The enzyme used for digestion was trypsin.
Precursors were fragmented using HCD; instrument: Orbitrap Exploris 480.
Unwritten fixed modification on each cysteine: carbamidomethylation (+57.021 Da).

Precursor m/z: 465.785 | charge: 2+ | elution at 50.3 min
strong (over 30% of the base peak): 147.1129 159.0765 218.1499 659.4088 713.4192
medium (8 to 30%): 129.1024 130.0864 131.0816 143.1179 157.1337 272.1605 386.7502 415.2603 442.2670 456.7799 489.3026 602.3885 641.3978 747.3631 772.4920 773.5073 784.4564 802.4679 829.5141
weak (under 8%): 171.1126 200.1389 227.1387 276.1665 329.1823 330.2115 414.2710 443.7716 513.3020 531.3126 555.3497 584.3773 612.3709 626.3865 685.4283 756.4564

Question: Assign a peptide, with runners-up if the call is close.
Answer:
#1 SAIKALEAK	confident, 99%

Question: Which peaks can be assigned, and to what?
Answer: [(659.4088, "y6"), (218.1499, "y2"), (713.4192, "b7"), (159.0765, "b2"), (147.1129, "y1"), (772.4920, "y7"), (784.4564, "b8"), (386.7502, "y7++"), (129.1024, "y1-H2O"), (131.0816, "a2"), (130.0864, "y1-NH3"), (641.3978, "y6-H2O"), (272.1605, "b3"), (456.7799, "precursor-H2O++"), (442.2670, "y4-H2O"), (329.1823, "y3-H2O"), (513.3020, "y5-H2O"), (531.3126, "y5"), (685.4283, "a7"), (584.3773, "b6"), (200.1389, "y2-H2O"), (330.2115, "y6++"), (756.4564, "a8")]